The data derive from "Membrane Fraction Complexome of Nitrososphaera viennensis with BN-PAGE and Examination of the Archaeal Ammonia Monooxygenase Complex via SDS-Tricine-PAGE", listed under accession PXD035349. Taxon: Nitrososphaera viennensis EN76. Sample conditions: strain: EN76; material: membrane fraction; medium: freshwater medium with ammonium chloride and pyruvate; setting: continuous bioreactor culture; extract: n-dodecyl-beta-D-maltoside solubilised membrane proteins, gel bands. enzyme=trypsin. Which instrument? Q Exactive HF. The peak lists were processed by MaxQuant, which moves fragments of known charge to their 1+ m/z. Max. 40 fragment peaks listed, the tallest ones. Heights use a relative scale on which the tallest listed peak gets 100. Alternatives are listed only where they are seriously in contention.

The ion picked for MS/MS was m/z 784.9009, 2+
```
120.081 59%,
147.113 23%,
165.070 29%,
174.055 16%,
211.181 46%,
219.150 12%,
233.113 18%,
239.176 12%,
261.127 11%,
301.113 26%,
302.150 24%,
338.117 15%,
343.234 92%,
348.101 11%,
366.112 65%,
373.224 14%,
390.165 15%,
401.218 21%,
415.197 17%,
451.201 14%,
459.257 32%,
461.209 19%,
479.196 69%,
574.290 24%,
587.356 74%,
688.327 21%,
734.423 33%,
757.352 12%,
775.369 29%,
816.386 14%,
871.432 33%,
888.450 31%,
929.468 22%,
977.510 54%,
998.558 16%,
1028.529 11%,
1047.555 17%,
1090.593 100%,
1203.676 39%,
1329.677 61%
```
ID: M[+15.9949]MSIVC[+57.0215]STINRLK (75%) / MM[+15.9949]SIVC[+57.0215]STINRLK (10%)
Protein's organism: Nitrososphaera viennensis
Interpreted peaks (top candidate): y1 = 147.113, a3 = 338.117, b3-H2O = 348.101, b3 = 366.112, b4-CH4SO = 415.197, a4 = 451.201, b4 = 479.196, y9 = 1090.593, y10 = 1203.676